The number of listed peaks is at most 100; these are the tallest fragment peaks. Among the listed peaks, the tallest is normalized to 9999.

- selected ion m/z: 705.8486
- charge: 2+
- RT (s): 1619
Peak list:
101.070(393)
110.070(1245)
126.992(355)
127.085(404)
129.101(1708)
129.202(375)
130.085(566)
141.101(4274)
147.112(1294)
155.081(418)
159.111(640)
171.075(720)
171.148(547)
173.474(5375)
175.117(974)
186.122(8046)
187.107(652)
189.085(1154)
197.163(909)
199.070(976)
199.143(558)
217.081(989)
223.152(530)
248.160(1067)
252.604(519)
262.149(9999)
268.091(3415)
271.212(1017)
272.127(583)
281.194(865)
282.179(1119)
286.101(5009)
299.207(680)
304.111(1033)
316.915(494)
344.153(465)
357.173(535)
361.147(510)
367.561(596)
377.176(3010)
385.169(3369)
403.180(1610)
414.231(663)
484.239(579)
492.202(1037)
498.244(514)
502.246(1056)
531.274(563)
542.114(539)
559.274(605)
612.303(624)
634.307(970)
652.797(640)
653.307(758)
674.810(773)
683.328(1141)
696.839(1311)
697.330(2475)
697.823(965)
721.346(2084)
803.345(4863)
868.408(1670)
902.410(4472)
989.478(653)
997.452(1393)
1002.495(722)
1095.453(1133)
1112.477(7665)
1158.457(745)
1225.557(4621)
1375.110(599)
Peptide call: (cam)-KLDEFSGSNQTK, 75%; K(cam)LDEFSGSNQTK, 10%
Positional isomers that this scan does not fully resolve.
Explained peaks under the best match: 101.070 = imm Q, 129.101 = y1-H2O, 130.085 = y1-NH3, 147.112 = y1, 186.122 = b1, 248.160 = y2, 271.212 = a2, 281.194 = b2-H2O, 282.179 = b2-NH3, 299.207 = b2, 344.153 = internal-NQT, 414.231 = b3, 559.274 = y5-H2O, 634.307 = y6, 696.839 = p-H2O++, 697.330 = p-NH3++, 721.346 = y7, 868.408 = y8, 997.452 = y9, 1095.453 = y10-NH3, 1112.477 = y10, 1225.557 = y11

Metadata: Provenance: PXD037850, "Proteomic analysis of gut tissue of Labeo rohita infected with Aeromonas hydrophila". This sample is of Labeo rohita origin. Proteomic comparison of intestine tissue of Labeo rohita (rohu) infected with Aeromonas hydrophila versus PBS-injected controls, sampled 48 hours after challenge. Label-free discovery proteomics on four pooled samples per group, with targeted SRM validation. Sample details: material: intestine tissue; treatment: vehicle (PBS injection); time: 48 hours post infection. Enzyme used for proteolysis: trypsin. The measurements used Orbitrap Fusion as the mass spectrometer and HCD for fragmentation.